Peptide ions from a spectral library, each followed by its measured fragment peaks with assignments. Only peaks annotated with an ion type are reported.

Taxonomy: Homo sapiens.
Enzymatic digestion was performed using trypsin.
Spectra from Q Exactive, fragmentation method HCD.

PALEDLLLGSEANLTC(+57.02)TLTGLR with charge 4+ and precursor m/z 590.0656
    169.096: 19% (b2)
    175.118: 18% (y1)
    186.086: 8% (int AN)
    201.086: 8% (int EA)
    228.135: 8% (int NL)
    243.132: 7% (int LE)
    256.091: 11% (int GSE-H2O)
    274.101: 7% (int GSE)
    282.180: 18% (b3)
    345.222: 22% (y3)
    358.160: 12% (int LED)
    411.223: 33% (b4)
    446.272: 68% (y4)
    471.242: 8% (int LEDL)
    508.239: 36% (b5-H2O)
    526.250: 75% (b5)
    559.355: 44% (y5)
    611.338: 21% (a6)
    621.326: 18% (b6-H2O)
    639.331: 64% (b6)
    660.402: 53% (y6)
    724.425: 26% (a7)
    752.416: 51% (b7)
    820.432: 100% (y7)
    865.494: 12% (b8)
    903.464: 11% (y8-H2O)
    921.476: 82% (y8)
    1016.552: 9% (y9-H2O)
    1034.566: 20% (y9)
    1148.608: 22% (y10)
    1219.635: 16% (y11)
Confidence in the match: secure, 99%